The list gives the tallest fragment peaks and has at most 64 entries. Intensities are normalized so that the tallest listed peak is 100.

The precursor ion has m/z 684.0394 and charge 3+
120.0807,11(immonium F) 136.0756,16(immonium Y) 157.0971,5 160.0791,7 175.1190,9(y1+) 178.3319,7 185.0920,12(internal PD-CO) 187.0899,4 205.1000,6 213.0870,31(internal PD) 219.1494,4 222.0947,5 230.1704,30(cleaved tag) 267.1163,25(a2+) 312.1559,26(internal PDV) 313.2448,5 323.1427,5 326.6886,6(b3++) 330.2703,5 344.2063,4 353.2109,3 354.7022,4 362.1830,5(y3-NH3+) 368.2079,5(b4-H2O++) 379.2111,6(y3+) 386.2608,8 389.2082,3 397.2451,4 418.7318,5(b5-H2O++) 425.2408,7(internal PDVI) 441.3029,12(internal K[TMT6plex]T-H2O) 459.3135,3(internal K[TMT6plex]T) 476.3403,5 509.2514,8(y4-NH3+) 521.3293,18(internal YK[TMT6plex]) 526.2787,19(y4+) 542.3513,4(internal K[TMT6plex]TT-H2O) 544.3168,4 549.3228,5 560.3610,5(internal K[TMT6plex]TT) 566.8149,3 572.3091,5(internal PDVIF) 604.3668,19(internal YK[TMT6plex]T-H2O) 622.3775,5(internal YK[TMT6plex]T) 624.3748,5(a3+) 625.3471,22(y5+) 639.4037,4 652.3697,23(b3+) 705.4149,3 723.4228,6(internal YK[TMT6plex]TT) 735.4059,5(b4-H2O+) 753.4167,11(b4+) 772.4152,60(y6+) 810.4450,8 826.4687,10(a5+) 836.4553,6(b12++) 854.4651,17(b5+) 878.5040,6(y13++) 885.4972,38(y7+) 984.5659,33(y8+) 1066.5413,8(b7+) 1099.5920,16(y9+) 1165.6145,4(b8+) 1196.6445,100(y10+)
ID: MYK[TMT6plex]TTPDVIFVFGFR (99%)
Formula: C96[13C]4H149N20[15N]O23S; Error: +0.2 ppm; Bond coverage: 12 of 14; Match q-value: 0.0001; Source protein: Small ribosomal subunit protein eS24 (RPS24, P62847); Position in protein: 47-61; Organism: Homo sapiens; Observed mass: 2049.096 Da; Order taken from the database: M1-Y2, G13-F14

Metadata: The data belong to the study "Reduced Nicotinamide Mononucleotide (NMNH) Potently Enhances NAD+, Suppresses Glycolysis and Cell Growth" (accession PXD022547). The specimen is from Homo sapiens. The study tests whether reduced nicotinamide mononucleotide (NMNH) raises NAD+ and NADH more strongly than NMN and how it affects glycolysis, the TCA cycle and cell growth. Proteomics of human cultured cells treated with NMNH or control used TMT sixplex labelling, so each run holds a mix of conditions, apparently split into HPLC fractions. Sample conditions: material: cultured cells. Proteolytic enzyme: trypsin. Setup: Orbitrap Fusion Lumos, HCD.